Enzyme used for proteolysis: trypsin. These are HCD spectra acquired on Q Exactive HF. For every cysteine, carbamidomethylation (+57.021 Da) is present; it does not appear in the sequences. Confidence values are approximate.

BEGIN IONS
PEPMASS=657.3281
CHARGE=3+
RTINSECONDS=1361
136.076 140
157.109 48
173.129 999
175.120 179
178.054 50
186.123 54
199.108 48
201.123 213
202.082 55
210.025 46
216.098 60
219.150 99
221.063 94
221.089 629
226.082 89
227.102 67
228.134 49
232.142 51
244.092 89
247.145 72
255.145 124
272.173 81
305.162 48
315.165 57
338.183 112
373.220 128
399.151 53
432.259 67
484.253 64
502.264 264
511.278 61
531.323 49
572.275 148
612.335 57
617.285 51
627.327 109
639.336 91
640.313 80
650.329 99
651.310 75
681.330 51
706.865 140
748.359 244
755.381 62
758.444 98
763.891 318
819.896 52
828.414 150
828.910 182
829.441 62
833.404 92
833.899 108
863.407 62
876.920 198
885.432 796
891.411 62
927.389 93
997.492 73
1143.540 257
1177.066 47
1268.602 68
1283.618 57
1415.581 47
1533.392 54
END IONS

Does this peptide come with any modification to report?
No, nothing to report.

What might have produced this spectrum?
{"SINENLRPPANFDETPR": "almost certain"}

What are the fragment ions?
175.120	y1
272.173	y2
373.220	y3
502.264	y4
617.285	y5
1143.540	y10
572.275	y10++
650.329	y11++
706.865	y12++
763.891	y13++
828.414	y14++
885.432	y15++
201.123	b2
315.165	b3
511.278	b9++
157.109	y1-H2O
255.145	y2-NH3
484.253	y4-H2O
755.381	y13-NH3++
819.896	y14-NH3++
876.920	y15-NH3++
173.129	a2
199.108	internal TP
216.098	internal NE-CO
226.082	internal NE-H2O
228.134	internal IN
244.092	internal NE
828.910	y14++ isotope